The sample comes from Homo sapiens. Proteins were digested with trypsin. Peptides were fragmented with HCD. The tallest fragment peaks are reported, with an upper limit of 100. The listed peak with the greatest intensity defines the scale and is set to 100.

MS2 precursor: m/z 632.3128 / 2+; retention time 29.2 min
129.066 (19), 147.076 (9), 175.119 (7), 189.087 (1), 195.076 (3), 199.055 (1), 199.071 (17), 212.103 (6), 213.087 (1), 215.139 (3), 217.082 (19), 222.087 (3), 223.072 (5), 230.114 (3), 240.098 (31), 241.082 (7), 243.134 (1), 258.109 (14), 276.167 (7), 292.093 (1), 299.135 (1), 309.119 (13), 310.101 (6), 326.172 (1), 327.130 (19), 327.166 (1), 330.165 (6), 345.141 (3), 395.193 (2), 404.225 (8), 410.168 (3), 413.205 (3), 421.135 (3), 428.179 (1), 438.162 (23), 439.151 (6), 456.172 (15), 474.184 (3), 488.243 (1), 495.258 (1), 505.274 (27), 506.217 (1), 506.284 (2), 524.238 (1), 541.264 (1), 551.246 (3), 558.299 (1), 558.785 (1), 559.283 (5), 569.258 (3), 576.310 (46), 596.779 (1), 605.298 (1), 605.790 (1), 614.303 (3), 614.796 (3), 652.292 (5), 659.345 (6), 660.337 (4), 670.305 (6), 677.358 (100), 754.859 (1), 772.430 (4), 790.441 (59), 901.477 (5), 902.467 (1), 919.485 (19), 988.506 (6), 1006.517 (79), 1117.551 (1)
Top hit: EQSQ[+0.9840]LTATQTR (confidence 99%)
Molecular formula: C50H86N16O22
Calculated monoisotopic mass: 1262.6103 Da
Error: +0.6 ppm
Explained intensity: 80%
Bonds covered: 9 of 10
Source protein: Pre-mRNA-processing-splicing factor 8 (PRPF8, Q6P2Q9)
Residues: 2035-2045
Species: Homo sapiens
Observed mass: 1262.611 Da
Residues whose order the peaks leave open: E1-Q2
Fragment matches:
m/z 175.119: y1
m/z 276.167: y2
m/z 404.225: y3
m/z 505.274: y4
m/z 576.310: y5
m/z 677.358: y6
m/z 790.441: y7
m/z 919.485: y8
m/z 1006.517: y9
m/z 258.109: b2
m/z 345.141: b3
m/z 474.184: b4
m/z 488.243: y4-NH3
m/z 558.299: y5-H2O
m/z 559.283: y5-NH3
m/z 659.345: y6-H2O
m/z 660.337: y6-NH3
m/z 772.430: y7-H2O
m/z 901.477: y8-H2O
m/z 902.467: y8-NH3
m/z 988.506: y9-H2O
m/z 1117.551: y10-NH3
m/z 558.785: y10-H2O++
m/z 240.098: b2-H2O
m/z 241.082: b2-NH3
m/z 327.130: b3-H2O
m/z 456.172: b4-H2O
m/z 569.258: b5-H2O
m/z 670.305: b6-H2O
m/z 230.114: a2
m/z 189.087: internal-SQ[+0.9840]-CO
m/z 199.071: internal-SQ[+0.9840]-H2O
m/z 215.139: internal-LT
m/z 217.082: internal-SQ[+0.9840]
m/z 243.134: internal-Q[+0.9840]L
m/z 330.165: internal-SQ[+0.9840]L